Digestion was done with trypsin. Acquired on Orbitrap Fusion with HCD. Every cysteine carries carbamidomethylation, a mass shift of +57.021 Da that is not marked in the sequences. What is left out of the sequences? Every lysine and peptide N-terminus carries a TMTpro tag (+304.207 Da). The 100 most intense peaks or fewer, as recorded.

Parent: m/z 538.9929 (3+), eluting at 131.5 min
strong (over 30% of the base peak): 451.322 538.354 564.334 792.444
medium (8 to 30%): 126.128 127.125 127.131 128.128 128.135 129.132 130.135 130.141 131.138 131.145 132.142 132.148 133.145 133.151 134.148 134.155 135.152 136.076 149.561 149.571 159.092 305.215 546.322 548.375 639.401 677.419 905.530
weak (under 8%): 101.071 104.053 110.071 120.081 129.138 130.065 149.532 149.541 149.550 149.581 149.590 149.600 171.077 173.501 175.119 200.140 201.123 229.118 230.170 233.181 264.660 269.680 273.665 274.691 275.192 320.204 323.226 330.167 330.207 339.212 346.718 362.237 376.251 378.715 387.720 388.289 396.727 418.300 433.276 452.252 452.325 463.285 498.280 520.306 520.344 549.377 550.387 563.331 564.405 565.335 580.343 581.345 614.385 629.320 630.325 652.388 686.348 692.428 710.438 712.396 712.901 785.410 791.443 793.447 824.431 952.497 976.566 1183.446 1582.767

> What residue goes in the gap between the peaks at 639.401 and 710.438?
The match is alanine (A): gap 71.037, residue mass 71.037.

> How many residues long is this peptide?
Residues: 10.

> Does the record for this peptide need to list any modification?
None.

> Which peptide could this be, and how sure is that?
GTTLDLATSK
Confidence in the match: 0.99

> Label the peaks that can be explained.
451.322 y_1, 269.680 y_2++, 639.401 y_3, 320.204 y_3++, 710.438 y_4, 362.237 b_1, 463.285 b_2, 564.334 b_3, 677.419 b_4, 792.444 b_5, 905.530 b_6, 976.566 b_7, 520.344 y_2-H2O, 692.428 y_4-H2O, 346.718 y_4-H2O++, 546.322 b_3-H2O, 201.123 internal LD-CO, 229.118 internal LD, 330.167 internal TLD, 305.215 cleaved tag, 126.128 tag reporter, 127.125 tag reporter, 127.131 tag reporter, 128.128 tag reporter, 128.135 tag reporter, 129.132 tag reporter, 129.138 tag reporter, 130.135 tag reporter, 130.141 tag reporter, 131.138 tag reporter, 131.145 tag reporter, 132.142 tag reporter, 132.148 tag reporter, 133.145 tag reporter, 133.151 tag reporter, 134.148 tag reporter, 134.155 tag reporter, 135.152 tag reporter, 452.325 y_1 M+1, 565.335 b_3 M+1, 793.447 b_5 M+1

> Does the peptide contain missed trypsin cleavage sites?
None.

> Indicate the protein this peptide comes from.
Protein deacetylase HDAC6 (Hdac6, Q9Z2V5), residues 916 to 925.